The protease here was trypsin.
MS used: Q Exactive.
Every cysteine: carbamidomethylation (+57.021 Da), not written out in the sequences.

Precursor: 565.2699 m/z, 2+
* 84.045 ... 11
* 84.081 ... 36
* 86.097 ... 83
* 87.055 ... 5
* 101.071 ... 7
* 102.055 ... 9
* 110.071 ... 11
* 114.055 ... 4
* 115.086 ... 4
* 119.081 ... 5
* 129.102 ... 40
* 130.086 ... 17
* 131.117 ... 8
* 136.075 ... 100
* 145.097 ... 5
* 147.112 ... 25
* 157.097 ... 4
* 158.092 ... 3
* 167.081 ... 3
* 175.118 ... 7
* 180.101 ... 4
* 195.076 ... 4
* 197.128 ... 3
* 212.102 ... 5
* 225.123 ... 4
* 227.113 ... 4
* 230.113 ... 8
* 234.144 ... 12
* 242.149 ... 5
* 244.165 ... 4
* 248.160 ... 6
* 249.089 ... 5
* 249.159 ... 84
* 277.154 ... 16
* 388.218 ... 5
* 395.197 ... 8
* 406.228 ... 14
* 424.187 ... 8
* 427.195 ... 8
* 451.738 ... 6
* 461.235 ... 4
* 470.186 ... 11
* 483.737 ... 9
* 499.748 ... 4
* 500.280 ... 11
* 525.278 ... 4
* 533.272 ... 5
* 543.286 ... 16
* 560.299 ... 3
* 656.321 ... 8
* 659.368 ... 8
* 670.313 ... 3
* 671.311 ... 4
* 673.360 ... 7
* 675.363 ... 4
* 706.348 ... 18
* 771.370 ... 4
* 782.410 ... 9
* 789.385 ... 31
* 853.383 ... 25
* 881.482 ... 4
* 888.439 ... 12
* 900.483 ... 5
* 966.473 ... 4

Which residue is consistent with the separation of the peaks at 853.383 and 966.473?
Gap of 113.090 observed, consistent with residue mass 113.084 for leucine or isoleucine (L/I).

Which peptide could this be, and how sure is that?
YIM[Oxidation]YHGTTK
Reliability: 0.99

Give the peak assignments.
immonium K-NH3 (84.08), immonium L/I (86.10), immonium H (110.07), y1-H2O (129.10), y1-NH3 (130.09), immonium Y (136.08), y1 (147.11), y2 (248.16), a2 (249.16), b2 (277.15), y4-H2O (388.22), y7-CH4SO++ (395.20), y4 (406.23), b3 (424.19), y7++ (427.20), y8-CH4SO++ (451.74), y8++ (483.74), y5-H2O (525.28), precursor-CH4SO++ (533.27), y5 (543.29), y6 (706.35), y7-CH4SO (789.39), y7 (853.38), y8 (966.47)

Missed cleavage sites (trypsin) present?
No missed sites.